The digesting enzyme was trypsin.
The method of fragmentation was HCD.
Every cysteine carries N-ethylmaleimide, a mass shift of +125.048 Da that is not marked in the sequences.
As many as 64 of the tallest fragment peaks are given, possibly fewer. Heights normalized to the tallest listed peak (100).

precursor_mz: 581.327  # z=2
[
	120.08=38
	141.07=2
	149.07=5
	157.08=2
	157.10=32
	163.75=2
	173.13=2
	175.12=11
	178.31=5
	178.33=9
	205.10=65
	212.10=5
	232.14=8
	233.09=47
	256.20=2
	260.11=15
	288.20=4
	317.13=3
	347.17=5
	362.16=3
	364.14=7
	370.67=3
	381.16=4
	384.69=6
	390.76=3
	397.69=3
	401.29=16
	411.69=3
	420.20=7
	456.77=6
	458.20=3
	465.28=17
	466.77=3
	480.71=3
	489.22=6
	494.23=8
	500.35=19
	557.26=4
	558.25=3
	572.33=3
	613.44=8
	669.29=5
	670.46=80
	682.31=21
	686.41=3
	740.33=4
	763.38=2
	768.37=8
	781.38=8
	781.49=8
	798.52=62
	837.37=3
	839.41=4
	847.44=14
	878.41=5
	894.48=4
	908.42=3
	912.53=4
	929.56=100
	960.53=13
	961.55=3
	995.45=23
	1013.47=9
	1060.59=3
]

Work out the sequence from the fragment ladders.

For precursor m/z 581.327 and charge 2+: neutral mass 1160.639 Da.

From a start of water plus a proton (19.018), the y ions read from the C-terminal end:
y1 175.12: +156.10 = R
y2 288.20: +113.08 = L/I
y3 401.29: +113.09 = L/I
y4 500.35: +99.06 = V
y5 613.44: +113.09 = L/I
y6 670.46: +57.02 = G
y7 798.52: +128.06 = Q
y8 929.56: +131.04 = M
y9 1060.59: +131.03 = M
Last y ion to whole peptide (MH+): 101.06 = T

b series, reading in from the N-terminus, initial value a proton (1.007):
b2 233.09: +232.08 = a gap consistent with M + T
b3 364.14: +131.05 = M

The assignment is TMMQGLVLLR, and calculation gives its mass as 1160.641 Da. Telling L from I takes more than these masses.

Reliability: 99%
Annotated peaks: y1 = 175.12, y2 = 288.20, y3 = 401.29, y4 = 500.35, y5 = 613.44, y6 = 670.46, y7 = 798.52, y8 = 929.56, y8(2+) = 465.28, y9 = 1060.59, b2 = 233.09, b3 = 364.14, y7-17 = 781.49, y8-17 = 912.53, y8-17(2+) = 456.77, a2 = 205.10, precursor-18(2+) = 572.33, internal-MQ = 260.11, internal-MQG = 317.13